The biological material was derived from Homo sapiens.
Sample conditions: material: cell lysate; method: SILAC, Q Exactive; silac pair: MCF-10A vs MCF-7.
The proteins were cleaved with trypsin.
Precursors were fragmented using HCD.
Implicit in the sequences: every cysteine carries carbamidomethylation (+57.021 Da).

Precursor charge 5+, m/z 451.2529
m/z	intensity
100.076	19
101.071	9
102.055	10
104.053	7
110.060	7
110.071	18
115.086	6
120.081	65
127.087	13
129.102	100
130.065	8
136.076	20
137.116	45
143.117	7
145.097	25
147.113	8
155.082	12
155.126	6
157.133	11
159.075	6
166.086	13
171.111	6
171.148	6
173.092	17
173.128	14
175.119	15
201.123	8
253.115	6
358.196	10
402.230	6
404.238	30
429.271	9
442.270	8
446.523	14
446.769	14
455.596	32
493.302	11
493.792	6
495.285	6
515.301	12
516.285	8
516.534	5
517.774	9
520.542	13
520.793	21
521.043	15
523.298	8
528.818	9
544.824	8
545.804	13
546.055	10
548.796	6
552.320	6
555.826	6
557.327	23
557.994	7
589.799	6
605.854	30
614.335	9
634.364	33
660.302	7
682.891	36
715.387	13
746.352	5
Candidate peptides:
* ATGGNRTKTPGPGAQSALRALAR picked at isotope +1 (very likely, 90%)
Protein match: Small ribosomal subunit protein uS11 (RPS14, P62263)
Protein positions: 99-121
Protein's organism: Homo sapiens
Neutral mass: 2251.228 Da (M+1 peak)
Matched peaks:
100.076	19	none
101.071	9	immonium Q
102.055	10	none
104.053	7	none
110.060	7	none
110.071	18	none
115.086	6	none
120.081	65	none
127.087	13	none
129.102	100	none
130.065	8	none
136.076	20	none
137.116	45	none
143.117	7	none
145.097	25	a2
147.113	8	none
155.082	12	b2-H2O
155.126	6	none
157.133	11	none
159.075	6	none
166.086	13	none
171.111	6	none
171.148	6	none
173.092	17	b2
173.128	14	none
175.119	15	y1
201.123	8	none
253.115	6	none
358.196	10	none
402.230	6	none
404.238	30	y12^3+
429.271	9	y8^2+
442.270	8	none
446.523	14	none
446.769	14	none
455.596	32	y14^3+
493.302	11	y9^2+
493.792	6	none
495.285	6	none
515.301	12	none
516.285	8	none
516.534	5	none
517.774	9	none
520.542	13	none
520.793	21	none
521.043	15	none
523.298	8	none
528.818	9	y10^2+
544.824	8	none
545.804	13	none
546.055	10	none
548.796	6	none
552.320	6	none
555.826	6	none
557.327	23	y11^2+
557.994	7	none
589.799	6	b13-NH3^2+
605.854	30	y12^2+
614.335	9	none
634.364	33	y13^2+
660.302	7	none
682.891	36	y14^2+
715.387	13	none
746.352	5	none